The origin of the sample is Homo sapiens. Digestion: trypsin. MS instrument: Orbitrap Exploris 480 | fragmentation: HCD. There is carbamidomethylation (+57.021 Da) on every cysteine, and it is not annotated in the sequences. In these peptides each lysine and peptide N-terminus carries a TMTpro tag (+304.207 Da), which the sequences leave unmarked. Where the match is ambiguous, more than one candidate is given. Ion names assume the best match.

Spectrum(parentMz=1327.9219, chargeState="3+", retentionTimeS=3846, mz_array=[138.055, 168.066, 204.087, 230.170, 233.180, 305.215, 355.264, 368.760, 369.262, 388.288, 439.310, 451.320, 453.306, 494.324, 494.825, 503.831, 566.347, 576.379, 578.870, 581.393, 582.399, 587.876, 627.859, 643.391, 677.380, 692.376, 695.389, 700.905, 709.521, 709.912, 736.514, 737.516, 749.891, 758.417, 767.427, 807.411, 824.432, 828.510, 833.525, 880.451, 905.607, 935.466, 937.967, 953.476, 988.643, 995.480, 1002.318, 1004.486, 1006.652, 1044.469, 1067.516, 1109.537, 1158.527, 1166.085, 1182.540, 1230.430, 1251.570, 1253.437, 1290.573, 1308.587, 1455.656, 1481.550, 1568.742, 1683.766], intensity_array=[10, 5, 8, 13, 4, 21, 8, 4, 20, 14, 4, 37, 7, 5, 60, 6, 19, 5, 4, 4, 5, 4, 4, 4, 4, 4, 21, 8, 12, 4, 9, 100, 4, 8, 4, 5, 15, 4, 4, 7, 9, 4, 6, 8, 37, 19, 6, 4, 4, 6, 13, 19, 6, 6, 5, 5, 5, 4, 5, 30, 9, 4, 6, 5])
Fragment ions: 305.215 [whole tag] | 369.262 [b1 2+] | 451.320 [y1] | 453.306 [b3 2+] | 494.825 [b4-H3PO4 2+] | 566.347 [y2] | 578.870 [b6-H3PO4 2+] | 627.859 [b6 2+] | 643.391 [b7-H3PO4 2+] | 677.380 [y3-H2O] | 692.376 [b7 2+] | 695.389 [y3] | 700.905 [b8-H3PO4 2+] | 709.521 [a1] | 737.516 [b1] | 749.891 [b8 2+] | 758.417 [b9-H3PO4 2+] | 807.411 [b9 2+] | 824.432 [y4] | 880.451 [b11-H3PO4 2+] | 905.607 [b3] | 935.466 [y5-H2O] | 937.967 [b12-H3PO4 2+] | 953.476 [y5] | 988.643 [b4-H3PO4] | 995.480 [b13-H3PO4 2+] | 1044.469 [b13 2+] | 1067.516 [y6] | 1109.537 [b15-H3PO4 2+] | 1158.527 [b15 2+] | 1166.085 [b16-H3PO4 2+] | 1182.540 [y7] | 1251.570 [y8-H3PO4] | 1308.587 [y9-H3PO4] | 1455.656 [y10-H3PO4] | 1568.742 [y11-H3PO4] | 1683.766 [y12-H3PO4]
Best match: KPAT[+79.9663]PAEDDEDDDIDLFGS[+79.9663]DNEEEDK
Est. probability: 99%
Modifications: phosphorylation on T4 and phosphorylation on S19
Calculated mass: 3980.7435 Da
Backbone bonds with an ion: 15 of 25
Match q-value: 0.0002